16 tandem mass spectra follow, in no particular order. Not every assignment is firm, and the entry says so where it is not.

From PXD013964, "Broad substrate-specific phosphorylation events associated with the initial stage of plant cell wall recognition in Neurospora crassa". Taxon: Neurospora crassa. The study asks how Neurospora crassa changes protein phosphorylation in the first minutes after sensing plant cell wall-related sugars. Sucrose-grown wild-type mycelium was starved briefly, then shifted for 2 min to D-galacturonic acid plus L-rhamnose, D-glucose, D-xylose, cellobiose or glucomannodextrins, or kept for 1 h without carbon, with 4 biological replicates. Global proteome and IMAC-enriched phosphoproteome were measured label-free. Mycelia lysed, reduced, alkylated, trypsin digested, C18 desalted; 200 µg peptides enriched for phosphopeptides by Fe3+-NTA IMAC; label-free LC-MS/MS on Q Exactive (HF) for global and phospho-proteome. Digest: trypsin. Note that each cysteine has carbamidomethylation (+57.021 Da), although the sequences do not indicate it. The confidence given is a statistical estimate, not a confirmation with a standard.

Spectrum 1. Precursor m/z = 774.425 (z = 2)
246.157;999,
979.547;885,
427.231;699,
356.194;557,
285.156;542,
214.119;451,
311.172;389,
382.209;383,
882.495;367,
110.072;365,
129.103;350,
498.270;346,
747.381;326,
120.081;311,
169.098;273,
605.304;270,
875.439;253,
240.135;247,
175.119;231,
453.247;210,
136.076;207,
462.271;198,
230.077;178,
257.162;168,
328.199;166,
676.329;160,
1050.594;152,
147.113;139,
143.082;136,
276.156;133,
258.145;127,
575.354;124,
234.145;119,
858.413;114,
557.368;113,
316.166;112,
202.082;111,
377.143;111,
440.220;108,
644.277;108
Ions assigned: 147.113 = y1, 276.156 = y2, 882.495 = y8, 979.547 = y9, 1050.594 = y10, 143.082 = b2, 214.119 = b3, 285.156 = b4, 356.194 = b5, 427.231 = b6, 498.270 = b7, 129.103 = y1-H2O, 258.145 = y2-H2O, 257.162 = a4, 328.199 = a5, 169.098 = int AP, 240.135 = int AAP, 311.172 = int AAAP, 462.271 = int PPPAV, 575.354 = int PPPAVI
Top hit: AAAAAAAAPPPAVIEEK, confident
PTMs: none; Intensity explained: 57%; Precursor neutral mass: 1546.835 Da

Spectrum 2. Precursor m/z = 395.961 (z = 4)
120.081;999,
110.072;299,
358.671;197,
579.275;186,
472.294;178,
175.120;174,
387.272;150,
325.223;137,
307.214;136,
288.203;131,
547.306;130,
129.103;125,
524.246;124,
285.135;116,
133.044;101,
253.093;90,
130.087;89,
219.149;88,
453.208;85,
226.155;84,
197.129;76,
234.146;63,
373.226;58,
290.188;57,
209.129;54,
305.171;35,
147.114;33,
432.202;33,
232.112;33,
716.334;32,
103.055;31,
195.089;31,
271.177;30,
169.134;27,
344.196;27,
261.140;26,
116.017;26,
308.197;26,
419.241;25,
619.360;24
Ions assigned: 147.114 = y1, 234.146 = y2, 579.275 = y7, 716.334 = y8, 358.671 = y8 2+, 432.202 = y9 2+, 226.155 = b2, 325.223 = b3, 472.294 = b4, 619.360 = b5, 129.103 = y1-H2O, 130.087 = y1-NH3, 209.129 = b2-NH3, 307.214 = b3-H2O, 308.197 = b3-NH3, 169.134 = int PV-CO, 195.089 = int HG, 197.129 = int PV, 285.135 = int FH, 344.196 = int PVF, 110.072 = H immonium, 120.081 = F immonium
Top hit: KPVFFVFHGGSGSSK, confident
PTMs: none; Intensity explained: 68%; Precursor neutral mass: 1579.815 Da

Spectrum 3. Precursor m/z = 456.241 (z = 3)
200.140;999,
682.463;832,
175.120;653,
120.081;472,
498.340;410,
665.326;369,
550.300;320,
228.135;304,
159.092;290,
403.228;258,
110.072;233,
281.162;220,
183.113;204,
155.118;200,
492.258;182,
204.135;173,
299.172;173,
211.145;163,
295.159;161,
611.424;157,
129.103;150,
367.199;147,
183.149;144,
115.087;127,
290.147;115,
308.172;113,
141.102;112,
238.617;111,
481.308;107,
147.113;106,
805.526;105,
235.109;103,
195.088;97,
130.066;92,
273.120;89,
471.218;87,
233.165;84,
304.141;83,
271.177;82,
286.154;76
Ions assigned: 175.120 = y1, 290.147 = y2, 403.228 = y3, 550.300 = y4, 665.326 = y5, 492.258 = b5, 295.159 = b6 2+, 273.120 = y2-NH3, 304.141 = b3-H2O, 286.154 = b6-H2O 2+, 308.172 = int HGL, 110.072 = H immonium, 120.081 = F immonium
Top hit: SPHGLPLDFLDR, confident
PTMs: none; Intensity explained: 35%; Precursor neutral mass: 1365.701 Da

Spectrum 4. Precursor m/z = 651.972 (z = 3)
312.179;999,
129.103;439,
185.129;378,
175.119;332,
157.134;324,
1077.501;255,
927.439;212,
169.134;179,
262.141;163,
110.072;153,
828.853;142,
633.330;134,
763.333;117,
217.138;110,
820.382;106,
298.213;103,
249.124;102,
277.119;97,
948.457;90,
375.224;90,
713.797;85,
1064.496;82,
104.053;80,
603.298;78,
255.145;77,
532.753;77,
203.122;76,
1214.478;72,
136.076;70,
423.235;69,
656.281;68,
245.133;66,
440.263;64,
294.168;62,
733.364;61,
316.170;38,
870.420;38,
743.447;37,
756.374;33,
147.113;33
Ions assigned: 175.119 = y1, 312.179 = y2, 756.374 = y6, 870.420 = y7, 927.439 = y8, 1064.496 = y9, 532.753 = y9 2+, 656.281 = y11 2+, 713.797 = y12 2+, 763.333 = y13 2+, 828.853 = y14 2+, 185.129 = b2, 298.213 = b3, 294.168 = y2-H2O, 157.134 = a2, 217.138 = int IM-CO, 245.133 = int IM, 316.170 = int AIM, 104.053 = M immonium, 110.072 = H immonium
Top hit: LAIMVDCSHGNSNKDHR, confident
PTMs: only the fixed ones; Intensity explained: 60%; Precursor neutral mass: 1952.894 Da

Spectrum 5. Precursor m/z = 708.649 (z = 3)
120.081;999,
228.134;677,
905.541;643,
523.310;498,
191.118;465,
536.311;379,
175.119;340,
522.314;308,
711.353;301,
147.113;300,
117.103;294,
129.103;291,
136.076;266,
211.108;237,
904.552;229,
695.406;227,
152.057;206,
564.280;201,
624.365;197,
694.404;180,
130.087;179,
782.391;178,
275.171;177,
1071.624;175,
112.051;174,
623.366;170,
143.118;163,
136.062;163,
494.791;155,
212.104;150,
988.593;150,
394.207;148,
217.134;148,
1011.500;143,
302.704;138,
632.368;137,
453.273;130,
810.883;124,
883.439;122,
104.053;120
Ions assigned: 147.113 = y1, 564.280 = y5, 711.353 = y6, 782.391 = y7, 883.439 = y8, 1011.500 = y10, 129.103 = y1-H2O, 130.087 = y1-NH3, 120.081 = F immonium
Top hit: S[+79.9663]SNSLVTDSAAGATAFSCGLK, doubtful; SSNS[+79.9663]LVTDSAAGATAFSCGLK, doubtful; SS[+79.9663]NSLVTDSAAGATAFSCGLK, doubtful; SSNSLVTDS[+79.9663]AAGATAFSCGLK, doubtful
Same sequence; the site is what is uncertain.
Precursor neutral mass: 2122.925 Da

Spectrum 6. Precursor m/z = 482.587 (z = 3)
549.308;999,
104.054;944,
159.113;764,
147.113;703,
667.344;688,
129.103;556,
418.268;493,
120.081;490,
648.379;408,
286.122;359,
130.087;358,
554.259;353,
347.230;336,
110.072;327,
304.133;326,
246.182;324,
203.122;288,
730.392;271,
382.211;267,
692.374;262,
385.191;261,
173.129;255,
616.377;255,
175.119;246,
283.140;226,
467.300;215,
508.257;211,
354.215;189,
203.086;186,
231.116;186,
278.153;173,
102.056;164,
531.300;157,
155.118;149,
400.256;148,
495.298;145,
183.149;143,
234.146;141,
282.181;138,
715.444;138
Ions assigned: 147.113 = y1, 246.182 = y2, 347.230 = y3, 418.268 = y4, 549.308 = y5, 648.379 = y6, 282.181 = b3, 495.298 = b6, 667.344 = b8, 129.103 = y1-H2O, 130.087 = y1-NH3, 400.256 = y4-H2O, 531.300 = y5-H2O, 183.149 = a2, 467.300 = a6, 203.086 = int MA, 203.122 = int MV-CO, 231.116 = int MV, 283.140 = int PAGG, 286.122 = int MAT-H2O, 304.133 = int MAT, 382.211 = int PAGGV, 104.054 = M immonium
Top hit: LPAGGVGDMVMATVK, confident
PTMs: none; Intensity explained: 65%; Precursor neutral mass: 1444.739 Da

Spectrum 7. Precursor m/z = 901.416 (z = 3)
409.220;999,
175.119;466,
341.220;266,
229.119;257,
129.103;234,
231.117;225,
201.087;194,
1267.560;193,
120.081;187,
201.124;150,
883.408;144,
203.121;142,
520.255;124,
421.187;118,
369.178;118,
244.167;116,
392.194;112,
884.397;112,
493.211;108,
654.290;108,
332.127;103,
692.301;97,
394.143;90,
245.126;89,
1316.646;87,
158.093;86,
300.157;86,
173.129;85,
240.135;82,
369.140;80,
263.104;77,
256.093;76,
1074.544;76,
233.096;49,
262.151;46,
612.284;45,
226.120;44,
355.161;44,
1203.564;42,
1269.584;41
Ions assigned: 421.187 = y4, 520.255 = y5, 692.301 = y7, 1267.560 = y12, 229.119 = b2, 300.157 = b3, 129.103 = y1-H2O, 369.178 = b4-H2O, 1269.584 = b24-H2O 2+, 201.124 = a2
Top hit: IDASVTMMTVEEKPDVTYGDVGGCK, fairly confident
PTMs: only the fixed ones; Intensity explained: 24%; Precursor neutral mass: 2701.226 Da

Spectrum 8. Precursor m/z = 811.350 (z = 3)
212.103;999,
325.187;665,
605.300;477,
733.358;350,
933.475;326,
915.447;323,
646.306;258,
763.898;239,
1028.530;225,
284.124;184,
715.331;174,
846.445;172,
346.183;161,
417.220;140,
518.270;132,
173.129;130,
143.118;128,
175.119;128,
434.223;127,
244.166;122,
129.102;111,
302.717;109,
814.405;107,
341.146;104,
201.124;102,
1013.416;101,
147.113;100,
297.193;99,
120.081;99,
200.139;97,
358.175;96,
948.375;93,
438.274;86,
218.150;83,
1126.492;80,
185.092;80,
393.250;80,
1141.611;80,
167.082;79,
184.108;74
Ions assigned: 175.119 = y1, 346.183 = y3, 417.220 = y4, 518.270 = y5, 605.300 = y6, 733.358 = y7, 846.445 = y8, 933.475 = y9, 358.175 = y7-H2O 2+, 948.375 = b11-H3PO4, 284.124 = int PAD, 341.146 = int PADG, 120.081 = F immonium
Top hit: FSGGSGPSSDS[+79.9663]PADGLSLQSTAGNR, tentative; FS[+79.9663]GGSGPSSDSPADGLSLQSTAGNR, doubtful; FSGGS[+79.9663]GPSSDSPADGLSLQSTAGNR, doubtful; FSGGSGPS[+79.9663]SDSPADGLSLQSTAGNR, doubtful
Same sequence; the site is what is uncertain.
Precursor neutral mass: 2431.028 Da

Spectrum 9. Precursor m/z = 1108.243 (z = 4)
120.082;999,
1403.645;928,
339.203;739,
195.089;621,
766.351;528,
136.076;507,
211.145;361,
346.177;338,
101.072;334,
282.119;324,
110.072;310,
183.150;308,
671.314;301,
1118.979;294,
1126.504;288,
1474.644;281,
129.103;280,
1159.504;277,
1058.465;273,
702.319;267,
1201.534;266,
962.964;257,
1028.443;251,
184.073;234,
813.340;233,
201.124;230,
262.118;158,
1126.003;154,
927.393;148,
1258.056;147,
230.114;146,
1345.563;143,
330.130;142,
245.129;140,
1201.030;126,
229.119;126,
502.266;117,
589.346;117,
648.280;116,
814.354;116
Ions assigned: 766.351 = y7, 1028.443 = y9, 1345.563 = y11, 195.089 = b2, 282.119 = b3, 927.393 = b9, 1403.645 = b27-NH3 2+, 183.150 = int PL-CO, 201.124 = int TV, 211.145 = int PL, 229.119 = int VE, 230.114 = int TQ, 262.118 = int FN, 330.130 = int EEA, 589.346 = int PLIGAH, 101.072 = Q immonium, 110.072 = H immonium, 120.082 = F immonium, 136.076 = Y immonium
Top hit: GHSPSEAFNETVEEATQSLYPLIGAHGM[+15.9949]DWMFDACSTTAR, tentative
Precursor neutral mass: 4428.943 Da

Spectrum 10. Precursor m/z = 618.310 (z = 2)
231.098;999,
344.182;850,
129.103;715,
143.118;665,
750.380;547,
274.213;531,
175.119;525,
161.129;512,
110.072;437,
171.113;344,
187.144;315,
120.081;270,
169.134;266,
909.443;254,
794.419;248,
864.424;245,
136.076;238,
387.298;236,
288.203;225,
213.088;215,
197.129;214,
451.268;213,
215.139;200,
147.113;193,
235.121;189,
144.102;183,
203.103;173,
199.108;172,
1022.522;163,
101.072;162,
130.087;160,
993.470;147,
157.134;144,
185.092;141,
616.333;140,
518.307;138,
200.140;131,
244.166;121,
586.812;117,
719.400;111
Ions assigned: 175.119 = y1, 288.203 = y2, 451.268 = y3, 750.380 = y6, 864.424 = y7, 993.470 = y8, 101.072 = a2, 136.076 = Y immonium
Top hit: AGIENPSDYIR via the M+1 peak, fairly confident
PTMs: none; Intensity explained: 19%; Precursor neutral mass: 1234.605 Da (M+1 peak)

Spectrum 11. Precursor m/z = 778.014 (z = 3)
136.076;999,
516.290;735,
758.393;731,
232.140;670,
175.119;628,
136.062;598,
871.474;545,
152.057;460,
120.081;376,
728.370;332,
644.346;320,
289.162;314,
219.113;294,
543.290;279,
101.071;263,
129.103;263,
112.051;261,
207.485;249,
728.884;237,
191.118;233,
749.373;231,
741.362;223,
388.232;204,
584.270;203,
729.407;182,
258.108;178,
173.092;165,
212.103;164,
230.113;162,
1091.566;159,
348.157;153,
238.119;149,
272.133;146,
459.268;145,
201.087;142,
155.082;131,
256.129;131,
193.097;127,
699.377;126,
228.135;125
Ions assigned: 175.119 = y1, 289.162 = y2, 388.232 = y3, 459.268 = y4, 516.290 = y5, 644.346 = y6, 758.393 = y7, 871.474 = y8, 1091.566 = y10, 272.133 = y2-NH3, 741.362 = y7-NH3, 258.108 = b3-H2O, 584.270 = b7-H3PO4, 155.082 = int TA-H2O, 173.092 = int TA, 212.103 = int TQ-H2O, 228.135 = int LN, 230.113 = int TQ, 238.119 = int PAS-H2O, 256.129 = int PAS, 101.071 = Q immonium, 136.076 = Y immonium
Top hit: SSTAS[+79.9663]PASTQAGDGYLNQGAVNR, tentative; S[+79.9663]STASPASTQAGDGYLNQGAVNR, doubtful; SS[+79.9663]TASPASTQAGDGYLNQGAVNR, doubtful; SST[+79.9663]ASPASTQAGDGYLNQGAVNR, doubtful
Same sequence; the site is what is uncertain.
Precursor neutral mass: 2331.020 Da

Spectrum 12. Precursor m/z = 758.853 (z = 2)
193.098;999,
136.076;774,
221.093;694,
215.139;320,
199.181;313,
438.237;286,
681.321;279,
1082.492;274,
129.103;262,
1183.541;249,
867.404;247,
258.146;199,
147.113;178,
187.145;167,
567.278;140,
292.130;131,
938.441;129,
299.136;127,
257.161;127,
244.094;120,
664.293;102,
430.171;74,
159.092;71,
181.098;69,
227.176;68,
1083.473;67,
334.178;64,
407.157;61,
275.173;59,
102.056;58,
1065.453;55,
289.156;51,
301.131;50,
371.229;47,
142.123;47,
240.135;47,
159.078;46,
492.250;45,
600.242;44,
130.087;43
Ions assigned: 147.113 = y1, 275.173 = y2, 438.237 = y3, 567.278 = y4, 681.321 = y5, 867.404 = y6, 938.441 = y7, 1082.492 = y9, 1183.541 = y10, 221.093 = b2, 334.178 = b3, 492.250 = b5, 129.103 = y1-H2O, 130.087 = y1-NH3, 257.161 = y2-H2O, 258.146 = y2-NH3, 664.293 = y5-NH3, 193.098 = a2, 159.078 = int TG, 187.145 = int IT-CO, 215.139 = int IT, 244.094 = int NE, 292.130 = int YQ, 301.131 = int WN, 407.157 = int NEY, 430.171 = int WNE, 102.056 = E immonium, 136.076 = Y immonium, 159.092 = W immonium
Top hit: GYITGSAWNEYQK, confident
PTMs: none; Intensity explained: 87%; Precursor neutral mass: 1515.691 Da

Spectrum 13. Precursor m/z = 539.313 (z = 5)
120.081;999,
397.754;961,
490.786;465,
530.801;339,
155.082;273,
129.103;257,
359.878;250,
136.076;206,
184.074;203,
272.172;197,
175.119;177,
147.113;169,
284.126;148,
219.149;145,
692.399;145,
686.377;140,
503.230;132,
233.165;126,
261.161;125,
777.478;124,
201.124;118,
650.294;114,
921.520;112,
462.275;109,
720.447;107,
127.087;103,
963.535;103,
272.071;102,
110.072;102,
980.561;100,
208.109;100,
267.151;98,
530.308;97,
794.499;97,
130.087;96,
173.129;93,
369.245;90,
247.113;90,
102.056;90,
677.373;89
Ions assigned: 175.119 = y1, 272.172 = y2, 369.245 = y6 2+, 794.499 = y7, 397.754 = y7 2+, 462.275 = y8 2+, 980.561 = y9, 490.786 = y9 2+, 359.878 = y10 3+, 720.447 = y6-NH3, 777.478 = y7-NH3, 963.535 = y9-NH3, 530.308 = y10-H2O 2+, 530.801 = y10-NH3 2+, 208.109 = b2-H2O, 503.230 = b4-NH3, 650.294 = b5-NH3, 686.377 = b12-H2O 2+, 127.087 = int PG-CO, 155.082 = int PG, 173.129 = int SI-CO, 201.124 = int SI, 233.165 = int FL-CO, 261.161 = int FL, 284.126 = int PGE, 102.056 = E immonium, 120.081 = F immonium
Top hit: QPFFFLKPPSSIILPGEGPVIRPR, fairly confident
PTMs: none; Intensity explained: 76%; Precursor neutral mass: 2691.529 Da

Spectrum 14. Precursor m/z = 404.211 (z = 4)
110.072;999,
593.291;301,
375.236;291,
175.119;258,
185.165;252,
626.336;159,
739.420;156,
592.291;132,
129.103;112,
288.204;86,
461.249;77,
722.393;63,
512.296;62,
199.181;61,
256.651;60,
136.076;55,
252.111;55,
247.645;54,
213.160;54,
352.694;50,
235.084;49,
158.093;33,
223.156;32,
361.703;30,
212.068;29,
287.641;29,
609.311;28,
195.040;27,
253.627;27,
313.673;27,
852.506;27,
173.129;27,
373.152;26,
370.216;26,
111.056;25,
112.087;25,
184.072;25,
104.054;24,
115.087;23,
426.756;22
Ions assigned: 175.119 = y1, 288.204 = y2, 375.236 = y3, 512.296 = y4, 256.651 = y4 2+, 626.336 = y5, 313.673 = y5 2+, 739.420 = y6, 370.216 = y6 2+, 852.506 = y7, 426.756 = y7 2+, 158.093 = y1-NH3, 247.645 = y4-H2O 2+, 609.311 = y5-NH3, 722.393 = y6-NH3, 361.703 = y6-NH3 2+, 212.068 = b2-NH3, 373.152 = b7-NH3 2+, 252.111 = int NH, 110.072 = H immonium, 112.087 = R-NH3 immonium
Top hit: NNHTGTHILNHSLR, confident
PTMs: none; Intensity explained: 65%; Precursor neutral mass: 1612.815 Da

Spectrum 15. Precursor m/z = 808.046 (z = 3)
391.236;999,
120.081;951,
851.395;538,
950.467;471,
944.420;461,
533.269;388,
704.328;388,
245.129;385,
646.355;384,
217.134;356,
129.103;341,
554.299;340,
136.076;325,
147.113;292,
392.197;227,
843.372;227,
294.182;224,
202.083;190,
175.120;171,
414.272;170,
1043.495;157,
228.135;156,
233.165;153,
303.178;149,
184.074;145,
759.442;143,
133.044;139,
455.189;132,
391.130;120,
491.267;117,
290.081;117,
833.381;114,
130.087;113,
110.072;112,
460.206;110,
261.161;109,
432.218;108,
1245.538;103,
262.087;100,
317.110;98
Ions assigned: 147.113 = y1, 294.182 = y2, 391.236 = y3, 554.299 = y4, 843.372 = y6, 944.420 = y7, 1043.495 = y8, 1245.538 = y10, 460.206 = b4, 704.328 = b6, 851.395 = b7, 950.467 = b8, 129.103 = y1-H2O, 130.087 = y1-NH3, 833.381 = b7-H2O, 184.074 = int NS-H2O, 202.083 = int NS, 217.134 = int PF-CO, 228.135 = int LN, 245.129 = int PF, 262.087 = int TC, 290.081 = int CE, 317.110 = int NSD, 391.130 = int TCE, 392.197 = int PFF, 491.267 = int PFFV, 120.081 = F immonium, 133.044 = C(cam) immonium, 136.076 = Y immonium
Top hit: KDDTPFFVLNSDVTCEYPFK, confident
PTMs: only the fixed ones; Intensity explained: 80%; Precursor neutral mass: 2421.116 Da

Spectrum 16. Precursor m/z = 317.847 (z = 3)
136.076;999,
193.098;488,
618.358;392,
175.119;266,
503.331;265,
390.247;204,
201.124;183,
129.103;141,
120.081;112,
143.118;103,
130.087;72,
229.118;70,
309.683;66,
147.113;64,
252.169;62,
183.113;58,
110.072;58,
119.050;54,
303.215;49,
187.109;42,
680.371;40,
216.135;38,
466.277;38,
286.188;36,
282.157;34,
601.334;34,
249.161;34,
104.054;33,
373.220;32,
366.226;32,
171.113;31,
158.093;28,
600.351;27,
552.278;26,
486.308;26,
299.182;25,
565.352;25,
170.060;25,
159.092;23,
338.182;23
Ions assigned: 175.119 = y1, 303.215 = y2, 390.247 = y3, 503.331 = y4, 252.169 = y4 2+, 618.358 = y5, 309.683 = y5 2+, 366.226 = y6 2+, 158.093 = y1-NH3, 286.188 = y2-NH3, 373.220 = y3-NH3, 486.308 = y4-NH3, 600.351 = y5-H2O, 601.334 = y5-NH3, 193.098 = a2, 183.113 = int LS-H2O, 201.124 = int LS, 216.135 = int SK, 229.118 = int ID, 136.076 = Y immonium
Top hit: GYIDLSKR, confident
PTMs: none; Intensity explained: 77%; Precursor neutral mass: 950.519 Da